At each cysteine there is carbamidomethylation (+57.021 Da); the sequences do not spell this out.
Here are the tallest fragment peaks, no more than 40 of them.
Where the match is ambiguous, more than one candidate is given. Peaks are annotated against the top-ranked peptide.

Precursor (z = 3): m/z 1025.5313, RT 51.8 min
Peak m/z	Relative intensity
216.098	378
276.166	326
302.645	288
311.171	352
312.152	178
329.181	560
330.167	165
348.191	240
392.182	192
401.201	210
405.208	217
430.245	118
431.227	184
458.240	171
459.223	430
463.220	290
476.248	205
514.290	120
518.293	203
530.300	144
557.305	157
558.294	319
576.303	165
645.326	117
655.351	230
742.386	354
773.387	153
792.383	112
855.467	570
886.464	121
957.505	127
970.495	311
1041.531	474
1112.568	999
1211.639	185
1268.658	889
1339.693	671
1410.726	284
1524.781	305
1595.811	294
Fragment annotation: y10 at 1112.568 | y12 at 1268.658 | y13 at 1339.693 | y7 at 855.467 | b3 at 329.181 | y9 at 1041.531 | b4-NH3 at 459.223 | b2 at 216.098 | y6 at 742.386 | b3-H2O at 311.171 | y2 at 276.166 | b5-NH3 at 558.294 | y8 at 970.495 | y15 at 1524.781 | y16 at 1595.811 | int. FVSE at 463.220 | y14 at 1410.726 | int. SLF at 348.191 | y5 at 655.351 | y3 at 405.208 | int. SEIA at 401.201 | b4 at 476.248 | y4 at 518.293 | int. LYD at 392.182 | y11 at 1211.639 | b3-NH3 at 312.152 | b4-H2O at 458.240 | int. SEI at 330.167 | b5-H2O at 557.305 | b7-H2O at 773.387 | b9-H2O at 957.505 | b8-H2O at 886.464 | b6-NH3 at 645.326
Suggested sequence: QSLFVSEIALYDIANAAGVAADLSHIETR
Estimated confidence: near certain
Calculated monoisotopic mass: 3073.5720 Da | Share of listed intensity explained: 90% | Bond coverage: 18 of 28

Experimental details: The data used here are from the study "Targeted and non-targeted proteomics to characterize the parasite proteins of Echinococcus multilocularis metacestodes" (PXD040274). Sample organism: Echinococcus multilocularis. The sample: material: metacestode vesicle tissue; method: nanoLC C18, Q Exactive, data-dependent label-free. Proteins were cut into peptides with trypsin. How were the ions fragmented? By HCD.